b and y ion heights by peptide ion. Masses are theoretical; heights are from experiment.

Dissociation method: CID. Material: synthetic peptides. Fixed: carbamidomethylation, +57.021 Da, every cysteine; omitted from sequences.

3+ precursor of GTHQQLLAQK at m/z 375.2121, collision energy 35
459.293 100 y(4),
346.208 66 y(3),
333.172 43 b(6)++,
389.714 23 b(7)++,
230.150 11 y(4)++,
572.377 11 y(5),
665.337 9 b(6),
276.630 6 b(5)++,
286.692 6 y(5)++,
483.280 6 y(8)++,
489.262 6 b(9)++,
552.253 6 b(5),
147.113 3 y(1),
424.194 3 b(4),
425.233 3 b(8)++

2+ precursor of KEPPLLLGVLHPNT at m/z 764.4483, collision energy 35
635.880 100 y(12)++,
1197.735 17 b(11),
1270.752 12 y(12),
737.394 10 y(7),
331.161 9 y(3),
704.919 6 b(13)++,
850.478 6 y(8),
791.503 4 b(7),
1060.677 4 b(10),
963.562 3 y(9),
1173.699 3 y(11),
468.220 2 y(4),
581.304 2 y(5),
587.353 2 y(11)++,
599.371 2 b(11)++,
647.898 2 b(12)++,
678.419 2 b(6),
947.592 2 b(9),
1399.794 2 y(13),
680.373 1 y(6),
700.401 1 y(13)++

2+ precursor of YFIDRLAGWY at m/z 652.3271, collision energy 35
561.790 100 b(9)++,
879.472 98 b(7),
880.431 82 y(7),
993.515 58 y(8),
1122.573 36 b(9),
425.182 31 y(3),
936.494 31 b(8),
808.435 29 b(6),
311.139 27 b(2),
609.303 27 y(5),
539.250 18 b(4),
368.160 16 y(2),
496.219 13 y(4),
695.351 13 b(5),
497.261 11 y(8)++,
424.223 9 b(3),
765.404 9 y(6),
570.795 7 y(9)++,
383.206 4 y(6)++,
1140.584 4 y(9)

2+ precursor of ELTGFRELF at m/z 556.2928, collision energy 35
564.314 100 y(4),
435.229 90 y(7)++,
869.452 86 y(7),
768.404 71 y(6),
473.753 69 b(8)++,
946.499 53 b(8),
166.086 43 y(1),
548.271 41 b(5),
408.213 28 y(3),
711.382 26 y(5),
243.134 21 b(2),
704.373 17 b(6),
279.170 16 y(2),
344.182 14 b(3),
833.415 12 b(7),
352.690 9 b(6)++,
384.706 7 y(6)++,
417.211 7 b(7)++,
401.203 3 b(4),
491.771 3 y(8)++

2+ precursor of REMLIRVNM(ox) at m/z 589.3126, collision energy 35
506.790 100 b(8)++,
643.360 27 b(5),
400.234 18 b(6)++,
535.266 18 y(4),
892.474 14 y(7),
1021.517 14 y(8),
1012.572 11 b(8),
286.151 10 b(2),
530.276 10 b(4),
449.768 8 b(7)++,
280.096 5 y(2),
417.191 5 b(3),
648.350 5 y(5),
761.434 5 y(6),
898.529 5 b(7),
511.262 4 y(8)++,
379.165 3 y(3),
322.183 2 b(5)++,
166.053 1 y(1),
446.741 1 y(7)++,
799.461 1 b(6)